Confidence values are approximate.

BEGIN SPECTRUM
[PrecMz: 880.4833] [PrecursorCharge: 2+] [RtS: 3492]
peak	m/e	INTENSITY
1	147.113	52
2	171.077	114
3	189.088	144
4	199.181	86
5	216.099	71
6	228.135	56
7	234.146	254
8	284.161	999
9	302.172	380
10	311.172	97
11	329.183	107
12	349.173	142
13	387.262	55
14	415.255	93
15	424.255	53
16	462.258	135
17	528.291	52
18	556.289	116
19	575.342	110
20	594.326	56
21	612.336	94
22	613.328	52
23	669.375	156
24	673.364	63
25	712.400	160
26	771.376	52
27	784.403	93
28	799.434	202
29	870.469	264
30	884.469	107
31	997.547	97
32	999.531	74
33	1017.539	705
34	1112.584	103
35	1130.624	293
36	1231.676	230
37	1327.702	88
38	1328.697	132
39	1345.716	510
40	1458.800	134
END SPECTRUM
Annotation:
y1	147.113
y2	234.146
y3	349.173
y4	462.258
y5	575.342
y6	712.400
y7	799.434
y8	870.469
y9	1017.539
y10	1130.624
y11	1231.676
y12	1345.716
y12(2+)	673.364
y13	1458.800
b2	189.088
b3	302.172
b4	415.255
y9-H2O	999.531
y12-H2O	1327.702
y12-NH3	1328.697
b2-H2O	171.077
b3-H2O	284.161
b6-H2O	612.336
a4	387.262
internal-NT	216.099
internal-IN	228.135
internal-INT-H2O	311.172
internal-INT	329.183
Rank 1: STLINTIFASHLIDSK
Certainty: 0.99
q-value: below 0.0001
Protein's organism: Gibberella zeae
Precursor neutral mass: 1758.952 Da
Order taken from the database: S1-T2

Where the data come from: Organism: Fusarium graminearum. The sample: extract: stress granule-enriched fraction. The protease here was trypsin. Spectra from Q Exactive.